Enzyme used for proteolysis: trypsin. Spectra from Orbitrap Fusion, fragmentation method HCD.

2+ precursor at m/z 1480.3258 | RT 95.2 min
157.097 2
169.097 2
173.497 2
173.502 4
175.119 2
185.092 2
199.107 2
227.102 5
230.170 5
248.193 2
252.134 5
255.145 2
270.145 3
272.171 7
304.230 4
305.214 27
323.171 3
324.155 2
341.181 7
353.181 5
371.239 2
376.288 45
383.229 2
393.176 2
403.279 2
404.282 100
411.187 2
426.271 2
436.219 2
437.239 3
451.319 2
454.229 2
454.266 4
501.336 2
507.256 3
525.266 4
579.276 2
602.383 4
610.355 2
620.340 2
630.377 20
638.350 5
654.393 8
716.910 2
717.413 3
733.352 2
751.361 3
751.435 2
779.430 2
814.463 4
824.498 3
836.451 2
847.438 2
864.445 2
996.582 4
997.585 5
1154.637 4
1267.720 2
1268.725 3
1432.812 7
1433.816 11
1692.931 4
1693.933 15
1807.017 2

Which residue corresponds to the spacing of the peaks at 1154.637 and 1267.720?
Subtraction gives 113.083, which matches the residue mass of leucine or isoleucine (L/I) (113.084).

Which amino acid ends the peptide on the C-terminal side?
It is arginine (R).

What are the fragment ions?
175.119  y(1)+ +R
272.171  y(2)+ +P
371.239  y(3)+ +V
654.393  y(6)+ +PSV
824.498  y(8)+ +GL
996.582  y(10)+ +AT
1432.812  y(14)+
716.910  y(14)++
1692.931  y(16)+ +PY
404.282  b(1)+ +[TMTpro]-V
501.336  b(2)+ +P
630.377  b(3)+ +E
814.463  b(5)+ +PS
1154.637  b(9)+
1267.720  b(10)+ +L
255.145  y(2)-NH3+
376.288  a(1)+
602.383  a(3)+
157.097  int PS-CO
169.097  int PA
185.092  int PS
199.107  int PE-CO
227.102  int PE
252.134  int PAT-H2O
270.145  int PAT
324.155  int PEP
341.181  int PATA
353.181  int PSPA
383.229  int TALP
411.187  int PEPS
437.239  int PPLE
454.229  int PSPAT
454.266  int PATAL
525.266  int PSPATA
579.276  int PEPSPA
305.214  tag ion
1268.725  b(10)+ 13C
1433.816  y(14)+ 13C

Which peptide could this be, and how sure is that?
#1 [TMTpro]-VPEPSPATALPYPPLEATGLPSVVPR: 0.99